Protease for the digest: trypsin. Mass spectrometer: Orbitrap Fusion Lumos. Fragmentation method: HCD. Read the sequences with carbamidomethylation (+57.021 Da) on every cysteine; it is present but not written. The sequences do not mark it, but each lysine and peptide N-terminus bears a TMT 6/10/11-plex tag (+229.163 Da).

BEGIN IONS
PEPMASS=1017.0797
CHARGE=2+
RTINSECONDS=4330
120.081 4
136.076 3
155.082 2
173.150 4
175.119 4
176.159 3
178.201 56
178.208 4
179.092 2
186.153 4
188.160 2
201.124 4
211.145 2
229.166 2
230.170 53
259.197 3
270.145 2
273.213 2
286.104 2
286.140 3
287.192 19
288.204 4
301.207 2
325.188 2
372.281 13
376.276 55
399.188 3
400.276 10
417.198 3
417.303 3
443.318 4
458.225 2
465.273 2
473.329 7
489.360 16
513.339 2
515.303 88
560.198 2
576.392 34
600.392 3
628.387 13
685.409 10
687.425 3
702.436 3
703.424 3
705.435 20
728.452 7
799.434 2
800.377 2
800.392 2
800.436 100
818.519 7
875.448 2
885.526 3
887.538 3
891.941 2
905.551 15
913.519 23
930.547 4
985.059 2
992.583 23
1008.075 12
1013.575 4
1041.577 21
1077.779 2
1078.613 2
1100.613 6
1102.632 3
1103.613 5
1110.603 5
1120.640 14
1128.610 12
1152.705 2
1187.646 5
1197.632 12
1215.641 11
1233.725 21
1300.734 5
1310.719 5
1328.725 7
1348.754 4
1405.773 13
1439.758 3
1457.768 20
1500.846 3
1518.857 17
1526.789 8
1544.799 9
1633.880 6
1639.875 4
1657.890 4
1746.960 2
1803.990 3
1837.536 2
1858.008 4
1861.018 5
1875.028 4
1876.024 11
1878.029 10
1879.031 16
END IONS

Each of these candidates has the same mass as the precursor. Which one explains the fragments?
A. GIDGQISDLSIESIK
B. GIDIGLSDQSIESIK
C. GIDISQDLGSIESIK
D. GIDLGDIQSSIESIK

Answer: D

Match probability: 99%
Assigned peaks:
800.436: b6
515.303: b3
376.276: y1
230.170: whole tag
576.392: y3
992.583: y7
913.519: b7
1041.577: b8
1233.725: y9
1457.768: b12
705.435: y4
287.192: b1
1518.857: y12
489.360: y2
905.551: y6
1120.640: y8
628.387: b4
372.281: a2
1405.773: y11
1008.075: p-H2O++
1128.610: b9
1197.632: b10-H2O
1215.641: b10
400.276: b2
685.409: b5
1544.799: b13
1526.789: b13-H2O
1328.725: b11
818.519: y5
1633.880: y13
1100.613: a9
1187.646: a10
1103.613: y8-NH3
1310.719: b11-H2O
1300.734: a11
1110.603: b9-H2O
1348.754: y10
201.124: SI internal
1639.875: b14-H2O
1657.890: b14
1102.632: y8-H2O
259.197: a1
885.526: a7
1439.758: b12-H2O
600.392: a4
1500.846: y12-H2O
286.140: DLG internal
887.538: y6-H2O
417.198: SSIE internal
687.425: y4-H2O
1746.960: y14